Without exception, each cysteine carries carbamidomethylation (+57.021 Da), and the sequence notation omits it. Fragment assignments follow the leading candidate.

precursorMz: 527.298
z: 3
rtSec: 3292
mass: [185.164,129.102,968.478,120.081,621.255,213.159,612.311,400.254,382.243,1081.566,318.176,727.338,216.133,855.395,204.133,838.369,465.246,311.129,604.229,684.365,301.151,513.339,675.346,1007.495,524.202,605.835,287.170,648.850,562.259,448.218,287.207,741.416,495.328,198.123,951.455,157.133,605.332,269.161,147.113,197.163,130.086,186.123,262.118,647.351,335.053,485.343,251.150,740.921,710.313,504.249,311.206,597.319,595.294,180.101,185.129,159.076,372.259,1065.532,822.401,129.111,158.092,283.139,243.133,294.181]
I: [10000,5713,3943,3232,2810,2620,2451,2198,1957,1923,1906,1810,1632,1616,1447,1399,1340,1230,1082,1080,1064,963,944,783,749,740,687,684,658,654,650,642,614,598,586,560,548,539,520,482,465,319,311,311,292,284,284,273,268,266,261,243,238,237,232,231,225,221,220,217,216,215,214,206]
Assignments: 147.113 is y1, 204.133 is y2, 318.176 is y3, 465.246 is y4, 612.311 is y5, 727.338 is y6, 855.395 is y7, 968.478 is y8, 1081.566 is y9, 605.332 is y10^2, 129.102 is y1-18, 130.086 is y1-17, 186.123 is y2-18, 301.151 is y3-17, 448.218 is y4-17, 710.313 is y6-17, 838.369 is y7-17, 951.455 is y8-17, 120.081 is imm F, 605.835 is y10^2 iso1
Peptide: KIQ(deam)KLLQDFFNGK
Assignment confidence: very strong, 98%
Mods: deamidation on Q3
Chemical formula: C74H118N18O20
Calculated monoisotopic mass: 1578.8770 Da
Explained intensity: 45%
Observed mass: 1578.872 Da
Order not fixed by the main ion series: K1-Q3

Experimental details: Species of origin: Homo sapiens. Note that fragmentation was by HCD.